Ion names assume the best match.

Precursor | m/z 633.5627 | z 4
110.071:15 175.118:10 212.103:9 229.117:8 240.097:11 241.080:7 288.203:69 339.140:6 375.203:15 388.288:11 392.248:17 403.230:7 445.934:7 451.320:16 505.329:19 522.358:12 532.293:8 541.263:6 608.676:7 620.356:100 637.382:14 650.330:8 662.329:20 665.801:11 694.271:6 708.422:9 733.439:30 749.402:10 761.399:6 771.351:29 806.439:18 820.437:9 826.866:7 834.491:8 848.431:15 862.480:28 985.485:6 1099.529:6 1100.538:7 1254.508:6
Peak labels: b3 at 620.356, y2 at 288.203, b4 at 733.439, y14++ at 771.351, b5 at 862.480, y5 at 662.329, b2 at 505.329, b1 at 392.248, y7 at 848.431, imm. H at 110.071, y12++ at 665.801, y1 at 175.118, int PN at 212.103, a5 at 834.491, int ID at 229.117, y10 M+1 at 1100.538, y15-NH3++ at 826.866, y3 at 403.230, y6 at 761.399, y10-H2O++ at 541.263, y8 at 985.485, y10 at 1099.529, int GGHS at 339.140
Best hit: [TMTpro]-SIDLEQPNC[Carbamidomethyl]AGGHSVC[Carbamidomethyl]VDLR (0.99)
Elemental formula: C98[13C]7H172N30[15N]2O36S2
Calculated mass: 2530.2229 Da
Mass error: -0.5 ppm
Explained intensity: 72%
Cleavages seen: 15 of 19
Stretches of unproven order: P7-N8, C9-A10, C16-V17
Apparently also in the isolation window: [TMTpro]-SEEVATK[TMTpro]EELVADAK[TMTpro] [z=4] - y1 at 451.320, y2 at 522.358, y3 at 637.382, b3 at 650.330, y4 at 708.422, b4 at 749.402, b5 at 820.437

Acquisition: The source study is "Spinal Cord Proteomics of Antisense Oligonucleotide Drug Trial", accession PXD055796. Organism(s): Homo sapiens. Experimental condition: run type: fraction series; material: spinal cord tissue; extract: high-pH reversed-phase peptide fraction; fraction: 58. The digest was prepared with trypsin. Fragmentation by HCD; spectra measured on Orbitrap Astral.